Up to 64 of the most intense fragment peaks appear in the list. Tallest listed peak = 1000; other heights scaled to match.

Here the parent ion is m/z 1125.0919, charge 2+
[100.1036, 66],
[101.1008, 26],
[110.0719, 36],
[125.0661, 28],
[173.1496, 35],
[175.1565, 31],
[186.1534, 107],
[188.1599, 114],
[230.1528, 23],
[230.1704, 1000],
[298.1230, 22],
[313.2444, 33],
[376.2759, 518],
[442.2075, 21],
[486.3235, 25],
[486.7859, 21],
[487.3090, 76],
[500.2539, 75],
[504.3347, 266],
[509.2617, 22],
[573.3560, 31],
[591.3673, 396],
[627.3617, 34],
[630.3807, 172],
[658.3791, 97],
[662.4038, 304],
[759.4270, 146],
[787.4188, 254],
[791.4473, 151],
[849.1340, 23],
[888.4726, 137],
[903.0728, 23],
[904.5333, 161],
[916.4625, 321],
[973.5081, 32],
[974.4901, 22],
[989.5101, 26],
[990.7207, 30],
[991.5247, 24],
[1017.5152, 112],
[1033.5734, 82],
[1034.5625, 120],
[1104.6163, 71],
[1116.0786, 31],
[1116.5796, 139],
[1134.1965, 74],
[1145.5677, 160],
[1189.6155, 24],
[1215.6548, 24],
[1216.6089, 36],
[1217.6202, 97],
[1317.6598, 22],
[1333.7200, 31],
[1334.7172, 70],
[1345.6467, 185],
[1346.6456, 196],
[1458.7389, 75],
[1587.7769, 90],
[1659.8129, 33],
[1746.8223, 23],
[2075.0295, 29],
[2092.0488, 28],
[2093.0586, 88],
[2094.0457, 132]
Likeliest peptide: QK[TMT6plex]YEETHAELEASQK[TMT6plex], very strong, 99%
Formula: C92[13C]8H159N23[15N]2O33 | Monoisotopic mass: 2248.1741 Da | Share of listed intensity explained: 59% | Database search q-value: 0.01 | Precursor neutral mass: 2248.169 Da | Order taken from the database: Q1-K2, Y3-H7
What each peak is: {"110.0719": "imm H", "230.1704": "tag ion", "376.2759": "y1+", "486.3235": "b2+", "487.3090": "y2-NH3+", "504.3347": "y2+", "573.3560": "y3-H2O+", "591.3673": "y3+", "662.4038": "y4+", "791.4473": "y5+", "904.5333": "y6+", "1033.5734": "y7+", "1104.6163": "y8+", "1116.0786": "precursor-H2O++", "1116.5796": "precursor-NH3++", "1145.5677": "b7+", "1216.6089": "b8+", "1317.6598": "a9+", "1345.6467": "b9+", "1346.6456": "b9+ isotope", "1458.7389": "b10+", "1587.7769": "b11+", "1746.8223": "y13-NH3+"}

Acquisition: In terms of species, the sample is from Mus musculus. Sample conditions: strain: C57BL/6 background; material: tibialis anterior muscle; health: mixed: healthy and Duchenne muscular dystrophy models; time: 16 weeks of age; multiplexed genotypes: wild type, mdx, mdx52 (3 mice each); fraction: IEF fraction 25. The digesting enzyme was trypsin. Mass spectrometer Q Exactive, fragmentation HCD.